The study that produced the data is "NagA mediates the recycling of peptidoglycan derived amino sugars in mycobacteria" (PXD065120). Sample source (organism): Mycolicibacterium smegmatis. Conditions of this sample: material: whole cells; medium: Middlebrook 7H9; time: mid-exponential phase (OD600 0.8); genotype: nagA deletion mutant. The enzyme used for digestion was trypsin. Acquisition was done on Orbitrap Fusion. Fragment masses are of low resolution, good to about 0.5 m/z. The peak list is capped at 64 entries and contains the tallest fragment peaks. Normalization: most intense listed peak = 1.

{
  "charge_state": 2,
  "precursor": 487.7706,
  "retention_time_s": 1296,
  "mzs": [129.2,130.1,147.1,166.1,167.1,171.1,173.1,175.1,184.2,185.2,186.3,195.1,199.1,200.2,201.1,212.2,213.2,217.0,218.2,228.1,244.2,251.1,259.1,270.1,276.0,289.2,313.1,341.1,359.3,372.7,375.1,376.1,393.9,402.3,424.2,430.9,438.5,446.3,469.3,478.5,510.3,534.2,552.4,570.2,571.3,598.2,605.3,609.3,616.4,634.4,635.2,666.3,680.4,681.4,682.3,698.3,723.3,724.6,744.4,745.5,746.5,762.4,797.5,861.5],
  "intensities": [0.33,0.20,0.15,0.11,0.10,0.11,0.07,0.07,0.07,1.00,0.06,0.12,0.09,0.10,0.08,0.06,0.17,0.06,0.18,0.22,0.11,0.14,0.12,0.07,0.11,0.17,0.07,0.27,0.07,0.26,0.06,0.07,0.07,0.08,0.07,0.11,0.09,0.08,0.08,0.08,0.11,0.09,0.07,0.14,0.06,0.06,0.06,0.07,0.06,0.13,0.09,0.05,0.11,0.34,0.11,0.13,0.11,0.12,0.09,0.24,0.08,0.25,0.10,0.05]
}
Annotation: y1 +K 147.1, y2 +A 218.2, y3 +A 289.2, y5++ +PT 244.2, y6 +M(ox) 634.4, y7 +Q 762.4, y8 +V 861.5, b2 +LV 213.2, b3 +Q 341.1, y1-H2O 129.2, y2-H2O 200.2, y5-H2O 469.3, y6-H2O 616.4, y7-H2O 744.4, b2-H2O 195.1, a2 185.2
Best match: LVQM(ox)PTAAK (99%)
Modified residues: oxidation on M4
Molecular formula: C42H75N11O13S
Calculated mass: 973.5267 Da
Error: -0.0 ppm
Intensity explained: 39%
Bond coverage: 7 of 8
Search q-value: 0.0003
Protein match: Putative aminotransferase MSMEG_6286/MSMEI_6121 (MSMEG_6286, A0R5R7)